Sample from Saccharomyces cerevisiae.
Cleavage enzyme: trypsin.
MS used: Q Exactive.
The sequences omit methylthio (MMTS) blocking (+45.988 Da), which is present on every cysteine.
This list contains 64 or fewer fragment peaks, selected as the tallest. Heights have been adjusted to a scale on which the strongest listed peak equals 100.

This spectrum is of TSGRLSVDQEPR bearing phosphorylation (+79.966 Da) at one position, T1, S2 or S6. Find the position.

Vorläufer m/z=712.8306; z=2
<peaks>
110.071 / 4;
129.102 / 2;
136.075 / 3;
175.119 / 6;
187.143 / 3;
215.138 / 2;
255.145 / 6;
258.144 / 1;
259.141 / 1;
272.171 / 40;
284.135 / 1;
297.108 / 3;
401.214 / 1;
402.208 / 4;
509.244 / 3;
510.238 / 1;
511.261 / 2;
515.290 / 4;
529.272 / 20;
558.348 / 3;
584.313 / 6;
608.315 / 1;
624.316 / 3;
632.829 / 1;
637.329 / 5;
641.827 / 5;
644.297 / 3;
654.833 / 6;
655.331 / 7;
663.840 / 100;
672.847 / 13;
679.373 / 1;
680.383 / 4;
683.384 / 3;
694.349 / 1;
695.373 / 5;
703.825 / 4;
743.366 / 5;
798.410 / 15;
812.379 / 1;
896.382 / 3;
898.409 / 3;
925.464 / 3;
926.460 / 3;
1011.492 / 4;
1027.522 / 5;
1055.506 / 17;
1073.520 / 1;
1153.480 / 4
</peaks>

The ion evidence from b4 at 402.208 and b5 at 515.290 matches a modified S6 and not a modification on S2. Agreement with b4 at 402.208 and b5 at 515.290 is found for S6 but not for T1. Site assignment: S6 (TSGRLS(+79.97)VDQEPR).

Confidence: 0.99
Annotated peaks: 175.119 y1, 255.145 y2-NH3, 272.171 y2, 401.214 y3, 402.208 b4, 511.261 y4-H2O, 515.290 b5, 529.272 y4, 584.313 b6-H3PO4, 644.297 y5, 663.840 precursor-H3PO4²⁺, 683.384 b7-H3PO4, 703.825 precursor-H2O²⁺, 743.366 y6, 798.410 b8-H3PO4, 812.379 y7-H3PO4, 896.382 b8, 925.464 y8-H3PO4, 926.460 b9-H3PO4, 1055.506 b10-H3PO4, 1153.480 b10